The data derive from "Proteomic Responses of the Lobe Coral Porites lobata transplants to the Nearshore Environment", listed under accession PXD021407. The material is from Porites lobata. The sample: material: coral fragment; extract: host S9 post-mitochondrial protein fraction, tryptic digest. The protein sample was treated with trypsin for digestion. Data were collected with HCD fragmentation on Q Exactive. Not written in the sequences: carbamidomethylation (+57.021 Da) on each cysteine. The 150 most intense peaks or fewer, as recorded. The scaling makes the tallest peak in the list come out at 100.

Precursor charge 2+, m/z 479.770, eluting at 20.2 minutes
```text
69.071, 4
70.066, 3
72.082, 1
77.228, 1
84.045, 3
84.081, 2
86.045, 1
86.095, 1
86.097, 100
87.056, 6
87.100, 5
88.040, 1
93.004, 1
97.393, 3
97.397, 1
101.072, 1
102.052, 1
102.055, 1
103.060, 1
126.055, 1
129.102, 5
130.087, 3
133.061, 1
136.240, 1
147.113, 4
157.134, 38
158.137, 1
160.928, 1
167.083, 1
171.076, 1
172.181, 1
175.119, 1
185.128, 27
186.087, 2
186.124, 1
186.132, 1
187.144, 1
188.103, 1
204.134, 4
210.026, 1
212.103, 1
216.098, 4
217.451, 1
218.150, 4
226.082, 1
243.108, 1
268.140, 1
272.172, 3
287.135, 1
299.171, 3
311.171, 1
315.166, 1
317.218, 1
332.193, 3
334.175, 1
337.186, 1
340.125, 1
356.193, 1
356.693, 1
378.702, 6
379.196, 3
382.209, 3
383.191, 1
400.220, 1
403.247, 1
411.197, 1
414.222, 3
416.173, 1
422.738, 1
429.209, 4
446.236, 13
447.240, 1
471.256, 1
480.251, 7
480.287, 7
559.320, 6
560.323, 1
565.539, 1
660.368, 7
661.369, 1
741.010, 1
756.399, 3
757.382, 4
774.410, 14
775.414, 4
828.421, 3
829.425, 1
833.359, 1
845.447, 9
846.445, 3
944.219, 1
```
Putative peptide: IANTINQGK (prob. 0.99)
Modified residues: none | Share of listed intensity explained: 84% | Backbone bonds with an ion: 8 of 8 | Source protein: Uncharacterized protein (PLOB_00041984, A0ABN8PDR6) | Protein positions: 149-157 | Protein's organism: Porites lobata
Peak labels: 147.113 is y1, 204.134 is y2, 332.193 is y3, 446.236 is y4, 559.320 is y5, 660.368 is y6, 774.410 is y7, 845.447 is y8, 185.128 is b2, 299.171 is b3, 400.220 is b4, 129.102 is y1-H2O, 130.087 is y1-NH3, 186.124 is y2-H2O, 315.166 is y3-NH3, 429.209 is y4-NH3, 756.399 is y7-H2O, 757.382 is y7-NH3, 378.702 is y7-H2O^2, 379.196 is y7-NH3^2, 828.421 is y8-NH3, 414.222 is y8-H2O^2, 382.209 is b4-H2O, 383.191 is b4-NH3, 157.134 is a2, 471.256 is prec-NH3^2, 186.087 is int. AN, 188.103 is int. NT-CO, 216.098 is int. NT, 243.108 is int. NQ, 287.135 is int. ANT, 356.193 is int. INQ, 84.045 is immonium Q-NH3, 84.081 is immonium K-NH3, 86.097 is immonium L/I, 87.056 is immonium N, 101.072 is immonium Q, 87.100 is immonium L/I M+1, 158.137 is a2 M+1, 186.132 is b2 M+1, 447.240 is y4 M+1, 560.323 is y5 M+1, 661.369 is y6 M+1, 775.414 is y7 M+1, 829.425 is y8-NH3 M+1, 846.445 is y8 M+1